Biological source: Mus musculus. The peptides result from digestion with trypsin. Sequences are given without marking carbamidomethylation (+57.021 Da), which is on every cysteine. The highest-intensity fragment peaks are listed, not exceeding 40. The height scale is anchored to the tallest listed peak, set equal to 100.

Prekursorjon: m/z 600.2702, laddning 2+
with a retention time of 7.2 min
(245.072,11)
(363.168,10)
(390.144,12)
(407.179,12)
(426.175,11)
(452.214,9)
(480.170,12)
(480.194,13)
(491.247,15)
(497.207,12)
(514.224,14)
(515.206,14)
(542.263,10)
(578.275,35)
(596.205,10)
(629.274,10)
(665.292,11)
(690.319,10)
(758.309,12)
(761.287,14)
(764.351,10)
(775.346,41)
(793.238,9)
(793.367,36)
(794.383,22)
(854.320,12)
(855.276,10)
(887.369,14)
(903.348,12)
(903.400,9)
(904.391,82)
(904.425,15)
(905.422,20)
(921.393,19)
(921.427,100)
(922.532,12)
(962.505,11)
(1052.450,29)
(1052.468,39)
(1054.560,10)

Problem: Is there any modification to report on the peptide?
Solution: No reportable modification.

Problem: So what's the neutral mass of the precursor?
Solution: The neutral mass is 1198.526 Da, from (m/z − 1.00728) × 2.

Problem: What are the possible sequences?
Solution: FMQSQSTDQK
Confidence: confident

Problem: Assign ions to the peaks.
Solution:
ion	m/z
b3-NH3	390.144
b3	407.179
y8-H2O++	452.214
y4	491.247
y5	578.275
y7	793.367
y8-NH3	904.391
y8	921.427
y9	1052.468

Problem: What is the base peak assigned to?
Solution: It is y8 at m/z 921.427: the last 8 residues (QSQSTDQK), charge 1+.

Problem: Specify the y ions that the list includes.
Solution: y4, y5, y7, y8 and y9.

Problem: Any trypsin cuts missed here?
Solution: None.